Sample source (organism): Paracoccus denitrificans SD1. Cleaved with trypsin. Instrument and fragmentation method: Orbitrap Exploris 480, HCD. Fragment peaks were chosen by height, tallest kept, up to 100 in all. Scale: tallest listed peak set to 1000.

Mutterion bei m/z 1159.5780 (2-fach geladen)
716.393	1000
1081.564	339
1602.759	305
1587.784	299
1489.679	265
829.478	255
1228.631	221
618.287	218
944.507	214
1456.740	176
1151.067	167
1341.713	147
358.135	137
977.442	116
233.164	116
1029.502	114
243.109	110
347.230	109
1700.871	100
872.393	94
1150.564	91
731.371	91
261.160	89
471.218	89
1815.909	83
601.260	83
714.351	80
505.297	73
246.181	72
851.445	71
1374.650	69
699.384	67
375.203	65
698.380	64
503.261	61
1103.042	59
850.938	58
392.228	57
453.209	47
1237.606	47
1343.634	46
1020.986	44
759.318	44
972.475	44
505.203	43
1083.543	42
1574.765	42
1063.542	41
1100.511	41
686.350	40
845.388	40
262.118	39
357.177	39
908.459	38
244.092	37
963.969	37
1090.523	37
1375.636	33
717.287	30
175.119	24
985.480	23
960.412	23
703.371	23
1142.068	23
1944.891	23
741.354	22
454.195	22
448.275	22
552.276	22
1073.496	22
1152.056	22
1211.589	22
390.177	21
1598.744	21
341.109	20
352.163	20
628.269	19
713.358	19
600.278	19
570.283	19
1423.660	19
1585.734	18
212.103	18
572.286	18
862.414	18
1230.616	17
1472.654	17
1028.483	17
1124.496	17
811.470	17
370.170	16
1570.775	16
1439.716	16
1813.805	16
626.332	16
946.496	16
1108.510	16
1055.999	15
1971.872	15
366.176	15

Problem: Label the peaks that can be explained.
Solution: y7 (716.393), y10 (1081.564), b13 (1602.759), y14 (1587.784), b12 (1489.679), y8 (829.478), y11 (1228.631), b5 (618.287), y9 (944.507), y13 (1456.740), precursor-NH3^2+ (1151.067), y12 (1341.713), internal NQD (358.135), b8 (977.442), a2 (233.164), y18^2+ (1029.502), internal NQ (243.109), y3 (347.230), y15 (1700.871), precursor-H2O^2+ (1150.564), b6 (731.371), b2 (261.160), internal NQDI (471.218), y16 (1815.909), b5-NH3 (601.260), b6-NH3 (714.351), y5 (505.297), y2 (246.181), y15^2+ iso1 (851.445), b11 (1374.650), b3 (375.203), y7-H2O (698.380), b4 (503.261), y19^2+ (1103.042), y15^2+ (850.938), b10 (1237.606), y18-NH3^2+ (1020.986), y17^2+ (972.475), internal FNQD (505.203), a13 (1574.765), y10-H2O (1063.542), b7-NH3 (845.388), internal FN (262.118), internal QDI (357.177), y16^2+ (908.459), internal QD (244.092), y17-NH3^2+ (963.969), b9 (1090.523), b8-NH3 (960.412), y4 (448.275), b9-NH3 (1073.496), internal FNQ (390.177), b6-H2O (713.358), b5-H2O (600.278), b13-NH3 (1585.734), internal PN (212.103), b7 (862.414), b12-NH3 (1472.654), b18-NH3^2+ (1028.483), y8-H2O (811.470), internal PNGT (370.170), y14-NH3 (1570.775), y13-NH3 (1439.716), internal HDI (366.176)

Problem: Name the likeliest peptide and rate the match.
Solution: LFNQDIMDLFHDIPNGTTVK 99%

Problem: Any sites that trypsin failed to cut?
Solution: It has none.

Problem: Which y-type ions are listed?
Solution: y2, y3, y4, y5, y7, y8, y9, y10, y11, y12, y13, y14, y15, y16, y17, y18 and y19.

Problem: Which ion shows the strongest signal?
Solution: m/z 716.393: y7, the last 7 residues (PNGTTVK), charge 1+.